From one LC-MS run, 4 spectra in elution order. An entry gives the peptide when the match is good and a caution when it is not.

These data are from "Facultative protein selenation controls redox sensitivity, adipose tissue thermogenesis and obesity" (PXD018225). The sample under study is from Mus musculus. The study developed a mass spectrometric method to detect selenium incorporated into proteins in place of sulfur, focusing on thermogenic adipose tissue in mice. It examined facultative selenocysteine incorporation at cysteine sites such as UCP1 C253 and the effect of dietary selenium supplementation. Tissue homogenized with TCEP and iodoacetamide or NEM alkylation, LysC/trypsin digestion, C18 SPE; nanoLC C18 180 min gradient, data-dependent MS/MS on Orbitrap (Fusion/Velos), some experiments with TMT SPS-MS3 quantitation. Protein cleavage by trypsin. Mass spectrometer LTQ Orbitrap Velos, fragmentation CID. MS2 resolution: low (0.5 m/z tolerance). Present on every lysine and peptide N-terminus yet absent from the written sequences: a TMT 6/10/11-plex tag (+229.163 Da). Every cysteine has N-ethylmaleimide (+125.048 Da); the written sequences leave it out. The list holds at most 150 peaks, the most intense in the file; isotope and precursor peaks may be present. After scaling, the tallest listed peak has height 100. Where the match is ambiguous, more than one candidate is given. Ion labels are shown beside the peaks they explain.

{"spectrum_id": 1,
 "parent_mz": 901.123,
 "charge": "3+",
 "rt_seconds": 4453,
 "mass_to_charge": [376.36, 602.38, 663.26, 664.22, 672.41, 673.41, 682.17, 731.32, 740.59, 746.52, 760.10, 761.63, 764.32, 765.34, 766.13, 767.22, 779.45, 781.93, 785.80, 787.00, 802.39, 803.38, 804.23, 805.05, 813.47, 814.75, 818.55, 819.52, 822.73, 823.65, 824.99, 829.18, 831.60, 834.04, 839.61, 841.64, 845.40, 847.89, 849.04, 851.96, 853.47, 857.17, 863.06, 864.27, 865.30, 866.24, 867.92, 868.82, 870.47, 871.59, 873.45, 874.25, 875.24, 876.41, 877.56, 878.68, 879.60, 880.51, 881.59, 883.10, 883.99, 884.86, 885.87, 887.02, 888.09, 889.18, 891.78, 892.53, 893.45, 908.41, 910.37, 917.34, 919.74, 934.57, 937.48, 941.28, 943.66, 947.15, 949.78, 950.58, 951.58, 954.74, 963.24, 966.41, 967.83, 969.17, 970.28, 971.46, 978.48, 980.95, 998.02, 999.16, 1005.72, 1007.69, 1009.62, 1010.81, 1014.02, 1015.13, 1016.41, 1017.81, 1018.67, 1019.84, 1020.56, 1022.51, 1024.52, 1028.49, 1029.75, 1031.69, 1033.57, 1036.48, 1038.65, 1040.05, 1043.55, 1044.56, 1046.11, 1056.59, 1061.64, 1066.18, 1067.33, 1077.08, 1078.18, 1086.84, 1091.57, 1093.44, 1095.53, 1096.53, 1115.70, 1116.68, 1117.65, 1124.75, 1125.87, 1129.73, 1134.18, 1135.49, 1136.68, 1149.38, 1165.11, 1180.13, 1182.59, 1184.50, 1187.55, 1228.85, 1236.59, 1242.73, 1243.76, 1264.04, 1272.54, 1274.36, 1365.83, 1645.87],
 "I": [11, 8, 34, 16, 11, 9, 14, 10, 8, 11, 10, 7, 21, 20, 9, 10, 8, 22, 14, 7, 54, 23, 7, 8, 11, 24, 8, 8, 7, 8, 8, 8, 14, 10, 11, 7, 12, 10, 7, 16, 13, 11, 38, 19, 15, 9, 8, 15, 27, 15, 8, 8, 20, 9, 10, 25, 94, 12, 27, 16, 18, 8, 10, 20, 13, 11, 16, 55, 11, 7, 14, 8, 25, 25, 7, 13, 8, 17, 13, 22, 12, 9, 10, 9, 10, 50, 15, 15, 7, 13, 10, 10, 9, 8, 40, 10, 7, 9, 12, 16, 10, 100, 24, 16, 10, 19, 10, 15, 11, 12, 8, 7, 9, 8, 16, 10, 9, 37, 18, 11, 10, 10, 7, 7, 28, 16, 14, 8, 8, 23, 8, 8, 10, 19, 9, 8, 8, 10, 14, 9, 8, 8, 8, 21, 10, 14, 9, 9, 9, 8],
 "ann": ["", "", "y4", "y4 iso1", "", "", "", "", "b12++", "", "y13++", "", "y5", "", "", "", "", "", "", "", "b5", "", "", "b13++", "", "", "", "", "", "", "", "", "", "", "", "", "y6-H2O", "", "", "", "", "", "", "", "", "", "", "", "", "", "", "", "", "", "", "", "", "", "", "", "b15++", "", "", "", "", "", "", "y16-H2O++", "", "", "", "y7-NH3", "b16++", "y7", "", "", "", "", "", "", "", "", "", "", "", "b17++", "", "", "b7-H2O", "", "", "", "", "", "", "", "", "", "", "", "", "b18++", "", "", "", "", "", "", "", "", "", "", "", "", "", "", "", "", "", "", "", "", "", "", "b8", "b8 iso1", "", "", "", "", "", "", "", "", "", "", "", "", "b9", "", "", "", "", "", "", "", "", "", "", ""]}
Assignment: DNLTEPPVSPTVESAAVTCPYR picked at isotope +1 - 85%
Modified residues: only the fixed ones | Explained intensity: 23% | Cleavages seen: 9 of 21 | Residues the ladder does not order: D1-E5, P6-V8, P10-V12, S14-A15, C19-R22

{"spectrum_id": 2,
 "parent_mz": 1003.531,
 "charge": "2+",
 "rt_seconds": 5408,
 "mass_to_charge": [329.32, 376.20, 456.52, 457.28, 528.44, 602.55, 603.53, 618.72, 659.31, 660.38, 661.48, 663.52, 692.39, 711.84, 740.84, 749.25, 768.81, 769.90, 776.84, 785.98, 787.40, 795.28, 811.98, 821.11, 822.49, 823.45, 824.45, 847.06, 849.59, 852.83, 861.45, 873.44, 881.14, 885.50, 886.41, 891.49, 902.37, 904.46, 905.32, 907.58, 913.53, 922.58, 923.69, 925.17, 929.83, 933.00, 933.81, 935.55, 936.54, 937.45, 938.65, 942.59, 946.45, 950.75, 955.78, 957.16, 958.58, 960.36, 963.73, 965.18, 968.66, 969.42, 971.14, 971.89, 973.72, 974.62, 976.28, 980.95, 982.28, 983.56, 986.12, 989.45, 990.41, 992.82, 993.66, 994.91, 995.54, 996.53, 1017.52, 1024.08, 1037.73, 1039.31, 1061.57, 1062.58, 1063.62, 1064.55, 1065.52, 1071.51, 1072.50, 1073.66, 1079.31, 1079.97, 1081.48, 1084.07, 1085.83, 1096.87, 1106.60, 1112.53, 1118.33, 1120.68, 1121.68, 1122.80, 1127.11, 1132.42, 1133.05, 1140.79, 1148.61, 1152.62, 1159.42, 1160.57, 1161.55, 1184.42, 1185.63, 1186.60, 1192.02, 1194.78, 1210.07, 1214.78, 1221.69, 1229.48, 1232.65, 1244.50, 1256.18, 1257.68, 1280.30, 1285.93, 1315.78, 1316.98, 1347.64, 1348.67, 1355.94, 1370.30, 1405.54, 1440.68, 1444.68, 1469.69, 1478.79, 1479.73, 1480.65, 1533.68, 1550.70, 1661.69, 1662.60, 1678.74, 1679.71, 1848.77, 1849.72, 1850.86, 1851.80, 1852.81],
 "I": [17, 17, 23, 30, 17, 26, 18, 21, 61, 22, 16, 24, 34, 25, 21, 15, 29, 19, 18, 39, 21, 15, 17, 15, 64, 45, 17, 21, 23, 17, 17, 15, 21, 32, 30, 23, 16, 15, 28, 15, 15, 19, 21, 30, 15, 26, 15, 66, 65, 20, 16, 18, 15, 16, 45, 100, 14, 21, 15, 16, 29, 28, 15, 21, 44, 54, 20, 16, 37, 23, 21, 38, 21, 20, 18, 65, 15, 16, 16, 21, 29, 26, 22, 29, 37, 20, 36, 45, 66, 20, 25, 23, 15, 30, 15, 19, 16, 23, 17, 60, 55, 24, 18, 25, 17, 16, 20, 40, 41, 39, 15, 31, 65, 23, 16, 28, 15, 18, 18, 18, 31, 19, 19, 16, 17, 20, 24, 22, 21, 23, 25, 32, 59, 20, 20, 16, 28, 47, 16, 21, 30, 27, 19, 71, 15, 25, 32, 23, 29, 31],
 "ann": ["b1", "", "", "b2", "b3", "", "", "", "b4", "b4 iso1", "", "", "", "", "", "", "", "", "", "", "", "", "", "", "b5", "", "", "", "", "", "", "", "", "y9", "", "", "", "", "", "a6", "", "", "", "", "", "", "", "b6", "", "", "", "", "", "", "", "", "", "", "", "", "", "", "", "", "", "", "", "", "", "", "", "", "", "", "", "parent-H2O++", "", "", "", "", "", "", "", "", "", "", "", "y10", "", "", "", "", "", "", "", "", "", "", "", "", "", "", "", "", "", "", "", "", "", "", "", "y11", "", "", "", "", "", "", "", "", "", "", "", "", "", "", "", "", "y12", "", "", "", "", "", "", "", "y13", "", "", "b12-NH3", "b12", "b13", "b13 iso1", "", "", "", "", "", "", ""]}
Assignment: VQAMYIWVDGTGE(-h2o)GLR - 35%; or VQAMYIWVD(-h2o)GTGEGLR - 30%; or VQAMYIWVDGT(-h2o)GEGLR - 20%
These differ only in where the modification sits.

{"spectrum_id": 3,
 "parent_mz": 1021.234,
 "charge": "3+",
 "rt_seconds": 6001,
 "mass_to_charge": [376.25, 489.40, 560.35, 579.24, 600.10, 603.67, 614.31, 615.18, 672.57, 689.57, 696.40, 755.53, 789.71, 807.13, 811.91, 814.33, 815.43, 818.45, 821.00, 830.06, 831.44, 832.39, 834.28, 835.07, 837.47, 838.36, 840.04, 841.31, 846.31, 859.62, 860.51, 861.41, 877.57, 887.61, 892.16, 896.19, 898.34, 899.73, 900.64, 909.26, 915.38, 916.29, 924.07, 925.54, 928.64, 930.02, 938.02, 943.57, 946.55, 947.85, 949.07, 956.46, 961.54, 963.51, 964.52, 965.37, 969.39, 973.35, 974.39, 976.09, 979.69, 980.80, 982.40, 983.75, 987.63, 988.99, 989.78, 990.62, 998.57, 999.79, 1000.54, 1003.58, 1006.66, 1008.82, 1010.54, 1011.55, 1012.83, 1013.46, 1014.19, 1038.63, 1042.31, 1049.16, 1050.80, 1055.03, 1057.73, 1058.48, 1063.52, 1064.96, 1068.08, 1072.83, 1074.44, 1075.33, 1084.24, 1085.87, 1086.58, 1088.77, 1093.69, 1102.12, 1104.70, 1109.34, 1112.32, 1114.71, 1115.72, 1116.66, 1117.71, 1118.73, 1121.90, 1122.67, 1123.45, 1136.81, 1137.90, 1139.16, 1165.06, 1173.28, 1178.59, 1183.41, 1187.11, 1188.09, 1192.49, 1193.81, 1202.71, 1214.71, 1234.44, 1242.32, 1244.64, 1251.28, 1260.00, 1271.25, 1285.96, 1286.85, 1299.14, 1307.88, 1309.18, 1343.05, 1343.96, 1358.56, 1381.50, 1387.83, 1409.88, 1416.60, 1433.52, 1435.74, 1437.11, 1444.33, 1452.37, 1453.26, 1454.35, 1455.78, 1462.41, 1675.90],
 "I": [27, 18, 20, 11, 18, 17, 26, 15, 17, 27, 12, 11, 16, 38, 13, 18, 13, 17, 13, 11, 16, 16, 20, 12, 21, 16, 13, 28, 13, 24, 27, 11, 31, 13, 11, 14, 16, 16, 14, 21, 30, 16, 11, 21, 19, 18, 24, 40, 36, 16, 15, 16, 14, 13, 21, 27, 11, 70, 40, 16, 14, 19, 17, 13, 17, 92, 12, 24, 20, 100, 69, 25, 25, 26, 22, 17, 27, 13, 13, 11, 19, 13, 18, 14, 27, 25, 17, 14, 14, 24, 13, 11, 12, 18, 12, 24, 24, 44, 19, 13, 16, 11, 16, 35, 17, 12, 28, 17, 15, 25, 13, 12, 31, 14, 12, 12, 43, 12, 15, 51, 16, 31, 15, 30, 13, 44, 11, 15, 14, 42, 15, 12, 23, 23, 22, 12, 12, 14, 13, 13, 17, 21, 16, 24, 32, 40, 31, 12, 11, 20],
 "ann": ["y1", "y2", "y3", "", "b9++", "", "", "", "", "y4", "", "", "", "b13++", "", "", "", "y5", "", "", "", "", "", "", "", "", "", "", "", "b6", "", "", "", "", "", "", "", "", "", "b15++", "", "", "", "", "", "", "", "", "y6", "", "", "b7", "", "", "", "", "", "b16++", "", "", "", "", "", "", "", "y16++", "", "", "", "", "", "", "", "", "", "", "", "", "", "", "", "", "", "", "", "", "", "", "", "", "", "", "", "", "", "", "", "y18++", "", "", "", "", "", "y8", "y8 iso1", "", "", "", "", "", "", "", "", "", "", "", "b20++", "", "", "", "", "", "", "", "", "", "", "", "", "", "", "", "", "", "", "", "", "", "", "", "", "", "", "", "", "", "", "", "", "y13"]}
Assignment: RGLFGVPELSTPEGFQ(deam)VAQEEALK - 85%; or RGLFGVPELSTPEGFQVAQEEALK picked at isotope +1 - 5%
The extra dalton could be deamidation or an isotope peak.
Modified residues: deamidation on Q16 | Explained intensity: 18% | Cleavages seen: 14 of 23 | Residues the ladder does not order: R1-V6, S10-T11, P12-E13, G14-F15, V17-A18

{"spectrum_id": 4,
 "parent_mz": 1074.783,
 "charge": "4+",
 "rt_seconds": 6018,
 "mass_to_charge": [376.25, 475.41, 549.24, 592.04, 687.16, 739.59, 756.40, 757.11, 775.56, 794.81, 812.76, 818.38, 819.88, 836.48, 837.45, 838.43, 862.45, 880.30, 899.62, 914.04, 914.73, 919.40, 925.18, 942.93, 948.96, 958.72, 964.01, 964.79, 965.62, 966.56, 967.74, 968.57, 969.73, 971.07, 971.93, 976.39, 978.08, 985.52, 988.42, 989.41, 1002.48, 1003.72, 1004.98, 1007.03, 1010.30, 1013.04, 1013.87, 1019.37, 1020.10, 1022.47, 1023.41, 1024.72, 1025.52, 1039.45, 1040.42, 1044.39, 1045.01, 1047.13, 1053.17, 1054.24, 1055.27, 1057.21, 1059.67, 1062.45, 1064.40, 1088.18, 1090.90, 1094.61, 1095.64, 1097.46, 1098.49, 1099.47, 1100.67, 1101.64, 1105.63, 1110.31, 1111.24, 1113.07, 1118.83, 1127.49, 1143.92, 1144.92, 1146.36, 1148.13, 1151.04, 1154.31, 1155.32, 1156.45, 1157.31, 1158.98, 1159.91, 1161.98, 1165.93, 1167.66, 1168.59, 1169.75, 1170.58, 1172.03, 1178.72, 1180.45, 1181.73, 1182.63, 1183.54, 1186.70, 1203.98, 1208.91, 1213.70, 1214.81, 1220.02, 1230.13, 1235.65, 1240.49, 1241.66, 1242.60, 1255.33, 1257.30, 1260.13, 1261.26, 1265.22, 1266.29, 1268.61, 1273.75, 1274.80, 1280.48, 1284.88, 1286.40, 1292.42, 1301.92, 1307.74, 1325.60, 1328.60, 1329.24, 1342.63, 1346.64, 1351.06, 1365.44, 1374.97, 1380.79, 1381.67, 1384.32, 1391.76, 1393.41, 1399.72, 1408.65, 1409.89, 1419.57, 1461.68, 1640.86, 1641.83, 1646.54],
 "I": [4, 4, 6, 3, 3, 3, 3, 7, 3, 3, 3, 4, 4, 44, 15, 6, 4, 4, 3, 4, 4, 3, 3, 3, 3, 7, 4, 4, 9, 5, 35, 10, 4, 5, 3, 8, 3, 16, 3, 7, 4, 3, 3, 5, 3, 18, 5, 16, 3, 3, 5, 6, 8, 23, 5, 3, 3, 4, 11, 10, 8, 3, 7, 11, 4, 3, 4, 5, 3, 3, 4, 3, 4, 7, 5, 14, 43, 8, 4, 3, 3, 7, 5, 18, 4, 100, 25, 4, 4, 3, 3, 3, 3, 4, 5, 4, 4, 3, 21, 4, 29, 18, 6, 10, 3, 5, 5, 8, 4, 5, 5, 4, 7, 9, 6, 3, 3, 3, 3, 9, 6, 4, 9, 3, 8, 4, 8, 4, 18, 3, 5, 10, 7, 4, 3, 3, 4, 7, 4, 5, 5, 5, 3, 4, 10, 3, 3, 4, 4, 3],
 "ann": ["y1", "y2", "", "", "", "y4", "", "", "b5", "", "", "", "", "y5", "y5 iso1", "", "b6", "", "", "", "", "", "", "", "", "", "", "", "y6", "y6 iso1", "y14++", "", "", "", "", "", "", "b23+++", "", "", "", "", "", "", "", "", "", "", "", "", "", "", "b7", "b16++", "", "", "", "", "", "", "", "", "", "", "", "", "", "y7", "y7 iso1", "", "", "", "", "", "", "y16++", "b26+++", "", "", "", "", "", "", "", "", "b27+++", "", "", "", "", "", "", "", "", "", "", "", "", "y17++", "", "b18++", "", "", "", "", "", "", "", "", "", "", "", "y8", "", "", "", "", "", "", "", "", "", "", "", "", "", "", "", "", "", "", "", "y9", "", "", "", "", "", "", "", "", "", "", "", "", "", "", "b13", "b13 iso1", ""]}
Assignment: EVMSVSYASTNLEWLHGCPPPYHTFEEPTYVK picked at isotope +1 - 85%
Modified residues: only the fixed ones | Explained intensity: 38% | Cleavages seen: 15 of 31 | Residues the ladder does not order: E1-V5, A8-E13, W14-L15, G17-C18, P19-H23, T29-Y30